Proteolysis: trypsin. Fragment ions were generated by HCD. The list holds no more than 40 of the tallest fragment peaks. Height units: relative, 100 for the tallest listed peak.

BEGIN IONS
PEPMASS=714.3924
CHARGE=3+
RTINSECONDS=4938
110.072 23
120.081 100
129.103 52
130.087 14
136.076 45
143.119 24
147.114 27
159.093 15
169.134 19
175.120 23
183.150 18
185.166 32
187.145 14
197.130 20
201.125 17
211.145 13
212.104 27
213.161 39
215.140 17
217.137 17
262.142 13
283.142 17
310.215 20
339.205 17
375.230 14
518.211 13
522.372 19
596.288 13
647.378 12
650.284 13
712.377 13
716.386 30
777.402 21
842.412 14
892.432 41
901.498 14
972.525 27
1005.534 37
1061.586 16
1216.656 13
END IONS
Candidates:
1) VPIVIVDGETLLDSSDIIDK: fairly confident
Mods: none | Molecular formula: C95H161N21O34 | Precursor error: +1.8 ppm | Neutral mass: 2140.155 Da
Explained peaks: y1-18 = 129.10, y8 = 892.43, y1 = 147.11, y7 = 777.40, b2 = 197.13, b3 = 310.22, a2 = 169.13, b5 = 522.37, y1-17 = 130.09, y3 = 375.23, y2 = 262.14